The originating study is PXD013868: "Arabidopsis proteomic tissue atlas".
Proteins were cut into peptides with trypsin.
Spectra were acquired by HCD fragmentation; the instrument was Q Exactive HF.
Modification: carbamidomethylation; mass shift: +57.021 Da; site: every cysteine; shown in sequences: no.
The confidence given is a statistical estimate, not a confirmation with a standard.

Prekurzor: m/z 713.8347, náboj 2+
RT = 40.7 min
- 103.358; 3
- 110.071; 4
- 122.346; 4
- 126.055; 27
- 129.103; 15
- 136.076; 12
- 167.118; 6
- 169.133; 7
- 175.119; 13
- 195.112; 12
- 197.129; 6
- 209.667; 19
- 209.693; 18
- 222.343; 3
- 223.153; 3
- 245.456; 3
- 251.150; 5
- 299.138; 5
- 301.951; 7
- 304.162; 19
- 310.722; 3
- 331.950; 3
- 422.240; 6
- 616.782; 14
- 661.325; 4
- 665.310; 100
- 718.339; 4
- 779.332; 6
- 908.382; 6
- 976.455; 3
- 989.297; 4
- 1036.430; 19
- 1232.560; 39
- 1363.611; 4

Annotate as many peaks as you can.
| m/z | ion |
|---|---|
| 175.119 | y1+ |
| 304.162 | y2+ |
| 779.332 | y6+ |
| 908.382 | y7+ |
| 1036.430 | y8+ |
| 1232.560 | y10+ |
| 616.782 | y10++ |
| 665.310 | y11++ |
| 195.112 | b2+ |
| 976.455 | b9-H2O+ |
| 167.118 | a2+ |
| 169.133 | PV-CO internal |
| 197.129 | PV internal |
| 422.240 | PPVQ internal |

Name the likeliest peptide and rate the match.
PPPVQEMNTEER
Confidence: 0.99

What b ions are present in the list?
b2.

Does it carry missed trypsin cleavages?
No site was missed.